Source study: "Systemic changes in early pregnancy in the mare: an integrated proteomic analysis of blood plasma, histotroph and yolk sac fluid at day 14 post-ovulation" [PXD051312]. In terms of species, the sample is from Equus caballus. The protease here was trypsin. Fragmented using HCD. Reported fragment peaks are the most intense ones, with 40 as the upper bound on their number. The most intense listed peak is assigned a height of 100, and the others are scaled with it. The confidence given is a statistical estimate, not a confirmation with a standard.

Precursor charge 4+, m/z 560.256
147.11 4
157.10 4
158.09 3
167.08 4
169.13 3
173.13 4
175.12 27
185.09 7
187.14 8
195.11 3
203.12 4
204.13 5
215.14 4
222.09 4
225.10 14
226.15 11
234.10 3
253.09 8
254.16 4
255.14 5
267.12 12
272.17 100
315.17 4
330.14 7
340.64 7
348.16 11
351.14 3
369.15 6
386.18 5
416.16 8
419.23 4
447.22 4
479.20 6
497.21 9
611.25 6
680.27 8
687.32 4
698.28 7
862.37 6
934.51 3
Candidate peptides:
  HSGSQNSIMYPSYVYHDPR - 90%
Modified residues: none
Formula: C98H140N28O31S
Share of listed intensity explained: 77%
Backbone bonds with an ion: 8 of 18
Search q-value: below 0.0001
Protein match: Matrix metallopeptidase 26 (MMP26, A0A3Q2I1S9)
Neutral mass: 2236.995 Da
Residues the ladder does not order: H1-S2, G3-S4, I8-V14, Y15-D17
Ions assigned: 272.17 y2, 175.12 y1, 225.10 b2, 348.16 internal YPS, 497.21 b5, 680.27 b7-H2O, 253.09 internal HD, 416.16 internal YHD, 185.09 internal PS, 340.64 b7-H2O^2+, 330.14 internal YPS-H2O, 698.28 b7, 611.25 b6, 479.20 b5-H2O, 369.15 b4, 255.14 y2-NH3, 447.22 internal PSYV, 687.32 y5, 167.08 internal PS-H2O, 157.10 internal PS-CO, 254.16 y2-H2O, 315.17 internal NSI, 158.09 y1-NH3, 351.14 b4-H2O